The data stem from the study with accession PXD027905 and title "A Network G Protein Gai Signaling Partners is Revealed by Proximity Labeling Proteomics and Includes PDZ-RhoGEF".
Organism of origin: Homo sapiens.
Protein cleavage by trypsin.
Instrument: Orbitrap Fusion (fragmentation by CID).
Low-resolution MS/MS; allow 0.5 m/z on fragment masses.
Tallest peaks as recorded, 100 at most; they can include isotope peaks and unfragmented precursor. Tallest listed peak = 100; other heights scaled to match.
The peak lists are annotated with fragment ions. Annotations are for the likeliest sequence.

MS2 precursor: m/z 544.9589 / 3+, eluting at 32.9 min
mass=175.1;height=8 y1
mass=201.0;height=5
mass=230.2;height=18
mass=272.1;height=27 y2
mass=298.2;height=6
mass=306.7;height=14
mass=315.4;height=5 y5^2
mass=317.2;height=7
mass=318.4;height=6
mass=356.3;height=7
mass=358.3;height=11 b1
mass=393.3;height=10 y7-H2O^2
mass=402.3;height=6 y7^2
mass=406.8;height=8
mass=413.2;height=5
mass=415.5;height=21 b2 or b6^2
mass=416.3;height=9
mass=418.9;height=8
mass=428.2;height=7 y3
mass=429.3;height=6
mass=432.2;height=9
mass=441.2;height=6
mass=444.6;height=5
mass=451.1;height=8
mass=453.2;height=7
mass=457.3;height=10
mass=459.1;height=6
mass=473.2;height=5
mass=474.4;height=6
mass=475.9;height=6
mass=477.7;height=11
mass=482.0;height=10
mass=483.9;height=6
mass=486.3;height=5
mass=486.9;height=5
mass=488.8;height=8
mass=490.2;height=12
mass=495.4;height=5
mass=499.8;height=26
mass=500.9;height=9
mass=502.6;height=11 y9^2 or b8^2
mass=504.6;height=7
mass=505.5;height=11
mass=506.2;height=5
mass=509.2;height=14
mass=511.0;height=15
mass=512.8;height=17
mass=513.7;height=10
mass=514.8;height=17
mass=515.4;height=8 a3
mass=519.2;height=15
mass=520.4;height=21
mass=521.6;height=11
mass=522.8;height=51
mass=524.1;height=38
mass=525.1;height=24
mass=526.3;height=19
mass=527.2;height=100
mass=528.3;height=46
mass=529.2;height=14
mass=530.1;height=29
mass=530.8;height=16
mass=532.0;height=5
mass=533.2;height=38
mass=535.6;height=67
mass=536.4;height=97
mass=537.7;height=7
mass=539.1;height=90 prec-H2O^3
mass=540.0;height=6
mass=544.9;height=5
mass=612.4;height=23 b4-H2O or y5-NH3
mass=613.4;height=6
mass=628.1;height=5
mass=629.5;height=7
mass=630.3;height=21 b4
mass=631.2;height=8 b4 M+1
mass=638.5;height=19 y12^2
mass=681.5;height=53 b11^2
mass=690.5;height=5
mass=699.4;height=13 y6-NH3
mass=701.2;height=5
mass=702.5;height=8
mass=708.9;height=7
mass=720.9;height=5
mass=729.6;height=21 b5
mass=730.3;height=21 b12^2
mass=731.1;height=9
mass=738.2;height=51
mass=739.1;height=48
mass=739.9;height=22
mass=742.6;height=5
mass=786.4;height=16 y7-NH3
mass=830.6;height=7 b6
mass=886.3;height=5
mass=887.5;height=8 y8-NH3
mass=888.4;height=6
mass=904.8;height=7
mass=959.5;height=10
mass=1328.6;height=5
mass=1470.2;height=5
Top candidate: (+229.16)-QGQSVTSSSNRPR (very strong)
Chemical formula: C62[13C]4H114N23[15N]O24 | Theoretical neutral mass: 1631.8542 Da | Error: +0.4 ppm | Share of listed intensity explained: 26% | Bonds covered: 8 of 12 | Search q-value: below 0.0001 | Protein match: Retinoblastoma-like protein 2 (RBL2, Q08999) | Protein positions: 819-831 | Taxon: Homo sapiens | Observed mass: 1631.855 Da | Order not shown by the fragments: G2-S4, S9-N10